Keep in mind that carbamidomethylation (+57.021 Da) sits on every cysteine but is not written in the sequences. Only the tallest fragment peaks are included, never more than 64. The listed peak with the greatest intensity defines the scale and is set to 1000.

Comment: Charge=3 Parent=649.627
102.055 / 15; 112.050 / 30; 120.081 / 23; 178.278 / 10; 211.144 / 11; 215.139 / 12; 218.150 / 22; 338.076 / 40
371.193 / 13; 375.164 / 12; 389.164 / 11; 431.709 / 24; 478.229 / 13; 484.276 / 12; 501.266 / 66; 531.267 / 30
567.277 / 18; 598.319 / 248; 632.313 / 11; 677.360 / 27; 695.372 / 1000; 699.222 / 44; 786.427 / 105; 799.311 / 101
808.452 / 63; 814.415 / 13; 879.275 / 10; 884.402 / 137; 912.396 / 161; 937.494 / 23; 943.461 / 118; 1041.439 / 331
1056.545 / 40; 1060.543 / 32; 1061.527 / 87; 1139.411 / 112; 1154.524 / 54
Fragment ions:
218.150,y(2) +AK
501.266,y(5) +PGE
598.319,y(6) +P
695.372,y(7) +P
808.452,y(8) +L
937.494,y(9) +E
1139.411,b(9)
677.360,y(7)-H2O
632.313,b(6)-H3PO4
799.311,b(7)-H3PO4
879.275,b(7)-H2O
912.396,b(8)-H3PO4
1041.439,b(9)-H3PO4
1154.524,b(10)-H3PO4
211.144,int LP
478.229,int PPPGE
102.055,E immonium
120.081,F immonium
Best candidate: RTSAS(ph)FS(ph)IELPPPGEAK (moderate, 70%) or RTS(ph)ASFS(ph)IELPPPGEAK (very weak, 10%) or RT(ph)S(ph)ASFSIELPPPGEAK (very weak, 5%) or RT(ph)SASFS(ph)IELPPPGEAK (very weak, 5%)
Protein: G-protein coupled receptors family 1 profile domain-containing protein (A0A913X7H3) | Protein positions: 318-334 | Neutral mass: 1945.859 Da

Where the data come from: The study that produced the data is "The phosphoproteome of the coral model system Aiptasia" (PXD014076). Taxonomy: Exaiptasia diaphana. Urea lysis, FASP trypsin/Lys-C digestion, high pH reversed-phase fractionation, TiO2 phosphopeptide enrichment, nanoLC on C18 with Q Exactive HF (DDA) or Orbitrap Fusion Lumos (DIA). Experimental condition: material: whole anemones; extract: TiO2 phosphopeptide enrichment after high pH fractionation. Digested with trypsin. The peak lists were processed by MaxQuant, which moves fragments of known charge to their 1+ m/z.